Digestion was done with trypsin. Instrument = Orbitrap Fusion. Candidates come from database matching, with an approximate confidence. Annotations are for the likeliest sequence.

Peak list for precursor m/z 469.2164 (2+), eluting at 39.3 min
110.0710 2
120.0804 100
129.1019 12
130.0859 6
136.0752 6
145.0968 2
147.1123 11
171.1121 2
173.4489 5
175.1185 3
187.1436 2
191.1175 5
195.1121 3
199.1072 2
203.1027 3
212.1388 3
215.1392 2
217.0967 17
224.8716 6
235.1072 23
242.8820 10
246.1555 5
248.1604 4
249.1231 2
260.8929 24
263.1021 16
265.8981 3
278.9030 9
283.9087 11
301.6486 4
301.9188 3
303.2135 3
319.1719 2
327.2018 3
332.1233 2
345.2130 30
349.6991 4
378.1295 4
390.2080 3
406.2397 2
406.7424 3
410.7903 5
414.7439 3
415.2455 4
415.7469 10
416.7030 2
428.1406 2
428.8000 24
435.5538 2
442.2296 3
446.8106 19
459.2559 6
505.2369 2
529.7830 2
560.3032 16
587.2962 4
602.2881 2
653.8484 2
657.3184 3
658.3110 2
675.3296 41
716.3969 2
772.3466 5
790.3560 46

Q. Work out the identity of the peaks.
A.
y1 +K	147.1123
y2 +T	248.1604
y3 +P	345.2130
y4 +N	459.2559
y5 +T	560.3032
y6 +D	675.3296
y7 +D	790.3560
b2 +FD	263.1021
b3 +D	378.1295
y1-H2O	129.1019
y1-NH3	130.0859
y3-H2O	327.2018
y4-NH3	442.2296
y6-H2O	657.3184
y7-H2O	772.3466
a2	235.1072
internal PT-CO	171.1121
internal PT	199.1072
imm. F	120.0804

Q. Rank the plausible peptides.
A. FDDTNPTK
Certainty: confident

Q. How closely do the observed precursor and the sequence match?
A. That is an error of -0.7 ppm, since the calculated m/z is 469.2167.

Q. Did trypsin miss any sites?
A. There are none.

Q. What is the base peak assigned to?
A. m/z 120.0804 is imm. F: the immonium ion of phenylalanine.

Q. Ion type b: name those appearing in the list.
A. b2 and b3.